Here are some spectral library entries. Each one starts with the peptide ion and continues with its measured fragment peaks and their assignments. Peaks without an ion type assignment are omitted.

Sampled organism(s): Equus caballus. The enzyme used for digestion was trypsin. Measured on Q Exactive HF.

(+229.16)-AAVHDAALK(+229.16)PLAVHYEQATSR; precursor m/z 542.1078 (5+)
<peaks>
110.072; I=100 "Imm-H"
136.076; I=12 "Imm-Y"
158.092; I=3 "y1-NH3"
159.076; I=2 "int. DA-CO"
175.119; I=5 "y1"
183.149; I=5 "int. PL-CO"
187.071; I=4 "int. DA"
211.144; I=6 "int. PL"
230.170; I=22 "tag ion"
237.134; I=2 "int. VH"
245.124; I=2 "y2-NH3"
253.093; I=4 "int. HD"
258.108; I=4 "int. EQ"
262.151; I=2 "y2"
265.118; I=2 "int. YE-CO"
273.134; I=3 "y5-NH3++"
282.181; I=7 "int. PLA"
293.112; I=1 "int. YE"
301.129; I=4 "int. HY"
301.207; I=6 "b1"
304.689; I=9 "b4++"
344.249; I=3 "a2"
362.203; I=28 "b5++"
363.197; I=3 "y3"
372.244; I=24 "b2"
397.722; I=13 "b6++"
433.240; I=10 "b7++"
434.235; I=5 "y4"
443.318; I=5 "a3"
445.943; I=24 "b9+++"
471.313; I=34 "b3"
471.351; I=3 "int. LK(+229.16)"
496.233; I=3 "y8++"
539.668; I=2 "b12+++"
540.002; I=2 "b12+++ M+1"
544.283; I=2 "y5-H2O"
545.265; I=3 "y5-NH3"
562.294; I=11 "y5"
613.423; I=4 "int. AALK(+229.16)"
639.440; I=3 "int. ALK(+229.16)P"
668.411; I=9 "b9++"
673.326; I=3 "y6-H2O"
691.336; I=14 "y6"
808.999; I=2 "b12++"
854.400; I=17 "y7"
991.458; I=6 "y8"
1161.564; I=2 "y10"
1371.702; I=3 "y12"
</peaks>
Confidence in the match: 99%

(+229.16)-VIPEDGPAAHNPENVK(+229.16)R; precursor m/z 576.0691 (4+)
<peaks>
110.071; I=43 "Imm-H"
141.102; I=5 "int. PA-CO"
155.081; I=8 "int. GP"
169.097; I=8 "int. PA"
175.119; I=15 "y1"
181.108; I=4 "int. AH-CO"
199.107; I=5 "int. PE-CO"
209.103; I=12 "int. AH"
226.118; I=6 "int. GPA"
227.102; I=8 "int. PE"
230.170; I=23 "tag ion"
252.109; I=20 "int. HN"
280.140; I=5 "int. AAH"
301.243; I=14 "a1"
323.146; I=5 "int. AHN"
329.238; I=52 "b1"
342.129; I=18 "int. PED"
373.248; I=10 "y4++"
394.183; I=3 "int. AAHN"
399.151; I=3 "int. PEDG"
408.233; I=8 "y8+++"
414.327; I=8 "a2"
442.322; I=100 "b2"
477.782; I=3 "y6-NH3++"
486.295; I=43 "y6++"
487.941; I=6 "y11+++"
491.234; I=3 "int. PAAHN"
506.949; I=3 "y12+++"
515.349; I=3 "y2-NH3"
534.804; I=11 "y7-NH3++"
543.316; I=32 "y7++"
611.846; I=29 "y8++"
640.421; I=4 "a4"
647.364; I=23 "y9++"
668.418; I=11 "b4"
682.883; I=19 "y10++"
728.458; I=3 "y4-NH3"
731.409; I=6 "y11++"
745.487; I=4 "y4"
759.919; I=5 "y12++"
783.444; I=20 "b5"
797.474; I=3 "int. PENVK(+229.16)"
817.428; I=3 "y13++"
822.456; I=5 "b6-H2O"
840.466; I=29 "b6"
954.555; I=7 "y6-NH3"
971.582; I=23 "y6"
1068.602; I=4 "y7-NH3"
1079.593; I=3 "b9"
1085.626; I=8 "y7"
</peaks>
Confidence in the match: 99%

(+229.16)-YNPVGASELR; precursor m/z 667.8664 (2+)
<peaks>
112.087; I=4 "Imm-R-NH3"
136.076; I=4 "Imm-Y"
158.092; I=13 "y1-NH3"
175.119; I=47 "y1"
217.082; I=4 "int. SE"
230.170; I=100 "tag ion"
254.149; I=4 "int. PVG"
271.176; I=11 "y2-NH3"
288.203; I=49 "y2"
325.187; I=4 "int. PVGA"
365.238; I=20 "a1"
393.233; I=25 "b1"
479.281; I=11 "a2"
507.276; I=42 "b2"
604.329; I=6 "b3"
632.335; I=8 "y6"
675.401; I=5 "a4"
703.397; I=10 "b4"
731.405; I=4 "y7"
760.419; I=13 "b5"
811.429; I=4 "y8-NH3"
828.456; I=27 "y8"
831.456; I=9 "b6"
918.488; I=7 "b7"
925.473; I=5 "y9-NH3"
942.499; I=16 "y9"
1019.537; I=5 "a8"
1047.531; I=10 "b8"
</peaks>
Confidence in the match: 99%

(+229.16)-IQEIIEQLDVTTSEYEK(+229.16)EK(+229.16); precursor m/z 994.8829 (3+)
<peaks>
201.123; I=5 "int. VT"
230.170; I=100 "tag ion"
240.098; I=10 "int. QE-H2O"
243.134; I=7 "int. EI"
258.108; I=11 "int. QE"
315.259; I=22 "a1"
343.254; I=33 "b1"
353.182; I=4 "int. QEI-H2O"
357.176; I=4 "int. QLD"
371.192; I=10 "int. QEI"
376.275; I=31 "y1"
431.792; I=5 "y3++"
471.313; I=13 "b2"
505.318; I=9 "y2"
572.360; I=9 "a3"
577.845; I=7 "y5++"
600.356; I=38 "b3"
685.444; I=5 "a4"
685.882; I=4 "y7++"
713.439; I=40 "b4"
786.930; I=5 "y9++"
826.523; I=24 "b5"
836.462; I=6 "y10++"
862.577; I=7 "y3"
955.566; I=17 "b6"
1083.625; I=11 "b7"
1154.680; I=5 "y5"
1311.736; I=9 "b9"
1370.759; I=5 "y7"
1471.805; I=5 "y8"
1572.853; I=5 "y9"
</peaks>
Confidence in the match: 99%

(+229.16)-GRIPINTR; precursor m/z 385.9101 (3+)
<peaks>
112.087; I=32 "Imm-R-NH3"
158.092; I=26 "y1-NH3"
175.119; I=67 "y1"
183.149; I=32 "int. IP-CO"
188.102; I=5 "int. NT-CO"
198.087; I=6 "int. NT-H2O"
211.144; I=14 "int. IP"
216.098; I=7 "int. NT"
222.150; I=100 "b2++"
230.170; I=17 "tag ion"
259.140; I=16 "y2-NH3"
276.166; I=19 "y2"
278.692; I=6 "b3++"
287.191; I=11 "b1"
300.676; I=19 "y5++"
325.186; I=16 "int. PIN"
327.218; I=12 "b4++"
373.183; I=24 "y3-NH3"
383.760; I=18 "b5++"
390.209; I=73 "y3"
426.266; I=88 "b2-NH3"
440.782; I=29 "b6++"
491.307; I=6 "b7++"
503.293; I=51 "y4"
539.350; I=78 "b3-NH3"
582.335; I=6 "y5-H2O"
583.318; I=14 "y5-NH3"
600.346; I=100 "y5"
713.430; I=17 "y6"
</peaks>
Confidence in the match: 99%